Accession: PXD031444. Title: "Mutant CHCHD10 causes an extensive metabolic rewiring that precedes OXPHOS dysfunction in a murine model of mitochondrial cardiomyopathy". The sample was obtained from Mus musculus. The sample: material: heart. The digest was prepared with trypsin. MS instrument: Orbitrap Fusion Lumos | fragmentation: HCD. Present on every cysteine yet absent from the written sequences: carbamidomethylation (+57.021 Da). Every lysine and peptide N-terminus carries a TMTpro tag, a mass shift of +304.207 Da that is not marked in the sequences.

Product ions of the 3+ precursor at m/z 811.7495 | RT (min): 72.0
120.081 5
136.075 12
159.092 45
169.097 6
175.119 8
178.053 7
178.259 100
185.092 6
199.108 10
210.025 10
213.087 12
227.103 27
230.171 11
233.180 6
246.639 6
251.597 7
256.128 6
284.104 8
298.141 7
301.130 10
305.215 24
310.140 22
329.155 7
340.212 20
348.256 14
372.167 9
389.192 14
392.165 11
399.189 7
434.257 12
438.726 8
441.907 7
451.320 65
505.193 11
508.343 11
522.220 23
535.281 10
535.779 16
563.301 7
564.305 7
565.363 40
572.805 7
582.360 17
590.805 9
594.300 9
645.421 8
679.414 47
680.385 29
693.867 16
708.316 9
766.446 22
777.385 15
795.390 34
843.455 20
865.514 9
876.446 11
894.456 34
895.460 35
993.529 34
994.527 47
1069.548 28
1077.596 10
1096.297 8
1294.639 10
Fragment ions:
m/z 451.320: y1
m/z 159.092: immonium W
m/z 565.363: y3
m/z 895.460: b5 M+1
m/z 993.529: b6
m/z 894.456: b5
m/z 795.390: b4
m/z 680.385: y4
m/z 1069.548: y7
m/z 305.215: whole tag
m/z 843.455: y5
m/z 777.385: b4-H2O
m/z 434.257: b1
m/z 136.075: immonium Y
m/z 876.446: b5-H2O
m/z 505.193: internal PEYD
m/z 508.343: y2
m/z 535.281: y7++
m/z 372.167: internal WNA
m/z 298.141: internal APE
m/z 563.301: b2
Best candidate: EEMTVVWNAPEYDGGK 0.99
Theoretical neutral mass: 2432.2179 Da | Backbone bonds with an ion: 11 of 15 | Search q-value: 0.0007 | Neutral mass: 2432.227 Da | Residues whose order the peaks leave open: M3-T4, W7-A9, P10-E11